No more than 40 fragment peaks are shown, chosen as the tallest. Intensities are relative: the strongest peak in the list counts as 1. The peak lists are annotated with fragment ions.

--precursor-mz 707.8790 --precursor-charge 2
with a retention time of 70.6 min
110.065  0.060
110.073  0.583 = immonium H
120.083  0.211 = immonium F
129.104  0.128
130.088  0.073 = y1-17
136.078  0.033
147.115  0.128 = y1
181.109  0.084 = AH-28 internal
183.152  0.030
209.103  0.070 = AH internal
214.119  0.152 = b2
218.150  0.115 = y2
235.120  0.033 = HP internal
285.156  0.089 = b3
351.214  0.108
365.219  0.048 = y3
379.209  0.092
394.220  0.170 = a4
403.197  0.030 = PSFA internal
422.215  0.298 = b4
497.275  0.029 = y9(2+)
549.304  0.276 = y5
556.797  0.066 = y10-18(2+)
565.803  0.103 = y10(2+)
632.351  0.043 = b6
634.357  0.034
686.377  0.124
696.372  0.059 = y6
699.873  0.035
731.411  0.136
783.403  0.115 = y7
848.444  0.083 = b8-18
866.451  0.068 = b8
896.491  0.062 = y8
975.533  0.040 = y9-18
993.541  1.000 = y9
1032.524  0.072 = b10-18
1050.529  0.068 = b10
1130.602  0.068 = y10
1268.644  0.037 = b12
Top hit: [+43.0058]-GIAHPISFPSFAK (0.99)
Modifications: carbamylation on the N-terminus
Backbone bonds with an ion: 10 of 12

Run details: The sample comes from Homo sapiens. Experimental condition: strain: U2OS; treatment: untreated; time: 0 h; extract: His10-SUMO-2 conjugate purification (denaturing). Proteins were digested with trypsin. These are HCD spectra.